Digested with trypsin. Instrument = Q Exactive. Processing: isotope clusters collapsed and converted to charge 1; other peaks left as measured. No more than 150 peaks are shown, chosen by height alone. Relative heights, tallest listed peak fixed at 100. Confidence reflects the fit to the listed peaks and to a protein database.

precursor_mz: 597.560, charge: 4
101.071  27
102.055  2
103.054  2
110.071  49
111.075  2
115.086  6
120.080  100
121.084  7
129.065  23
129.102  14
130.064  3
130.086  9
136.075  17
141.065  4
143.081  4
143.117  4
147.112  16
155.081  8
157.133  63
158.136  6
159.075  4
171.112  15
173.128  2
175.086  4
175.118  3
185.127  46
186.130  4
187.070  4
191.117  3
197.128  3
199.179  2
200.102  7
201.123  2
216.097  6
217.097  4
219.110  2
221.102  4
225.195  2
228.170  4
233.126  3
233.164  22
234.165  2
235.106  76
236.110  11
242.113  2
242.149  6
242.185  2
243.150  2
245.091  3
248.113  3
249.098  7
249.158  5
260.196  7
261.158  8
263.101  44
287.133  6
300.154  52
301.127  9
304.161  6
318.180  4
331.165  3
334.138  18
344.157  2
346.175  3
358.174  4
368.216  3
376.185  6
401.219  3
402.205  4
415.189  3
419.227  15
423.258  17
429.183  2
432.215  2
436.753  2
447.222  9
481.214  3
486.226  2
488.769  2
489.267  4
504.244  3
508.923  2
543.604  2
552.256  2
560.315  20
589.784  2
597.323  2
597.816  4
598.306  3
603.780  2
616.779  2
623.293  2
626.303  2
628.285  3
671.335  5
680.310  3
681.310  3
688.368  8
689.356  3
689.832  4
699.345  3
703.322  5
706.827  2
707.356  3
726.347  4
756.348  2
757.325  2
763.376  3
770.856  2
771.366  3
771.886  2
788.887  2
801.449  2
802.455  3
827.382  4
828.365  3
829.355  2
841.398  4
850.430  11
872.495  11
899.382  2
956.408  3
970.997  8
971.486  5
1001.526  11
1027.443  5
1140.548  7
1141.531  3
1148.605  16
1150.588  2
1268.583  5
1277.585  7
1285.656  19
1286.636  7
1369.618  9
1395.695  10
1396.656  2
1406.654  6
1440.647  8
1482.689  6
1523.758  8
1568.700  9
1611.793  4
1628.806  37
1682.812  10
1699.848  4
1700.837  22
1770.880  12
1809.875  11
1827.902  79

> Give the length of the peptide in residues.
Number of residues: 21.

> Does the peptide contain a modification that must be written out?
No modification to report.

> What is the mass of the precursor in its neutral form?
Taking the proton mass 1.00728 off the m/z and then multiplying by 4 gives 2386.211 Da.

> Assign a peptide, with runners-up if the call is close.
1. LADFLGAASQQHFEALQHYLK (near certain, 99%)

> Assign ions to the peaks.
mz,ion
120.080,imm F
1827.902,b17
235.106,DF-CO internal
157.133,a2
300.154,b3
110.071,imm H
185.127,b2
263.101,DF internal
1628.806,y13
101.071,imm Q
129.065,GA internal
233.164,FL-CO internal
560.315,b5
1285.656,y10
334.138,ADF internal
423.258,y3
136.075,imm Y
1148.605,y9
147.112,y1
419.227,a4
171.112,LG internal
129.102,y1-H2O
1770.880,y15
850.430,b16^2
872.495,y7
1001.526,y8
1809.875,b17-H2O
236.110,DF-CO internal iso1
1682.812,b16-NH3
1395.695,y11-H2O
301.127,HY internal
447.222,b4
130.086,y1-NH3
970.997,y17^2
261.158,FL internal
1523.758,y12-H2O
688.368,b7
121.084,imm F iso1
260.196,y2
200.102,GAA internal
216.097,SQ internal
158.136,a2 iso1
287.133,ASQ internal
376.185,DFL internal
242.149,LQ internal
115.086,AA-CO internal
143.117,LG-CO internal
186.130,b2 iso1
1699.848,b16
1611.793,y13-NH3
159.075,AS internal
187.070,AD internal
141.065,AS-H2O internal
143.081,AA internal
318.180,FLG internal
707.356,y11^2
481.214,SQQH internal
415.189,ASQQ internal
344.157,SQQ internal
102.055,imm E
242.185,y2-H2O
801.449,y6
234.165,FL-CO internal iso1
543.604,y13^3
429.183,QHY internal
243.150,LQ internal iso1
111.075,imm H iso1
436.753,y7^2

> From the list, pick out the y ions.
y1, y2, y3, y6, y7, y8, y9, y10, y11, y13, y15 and y17.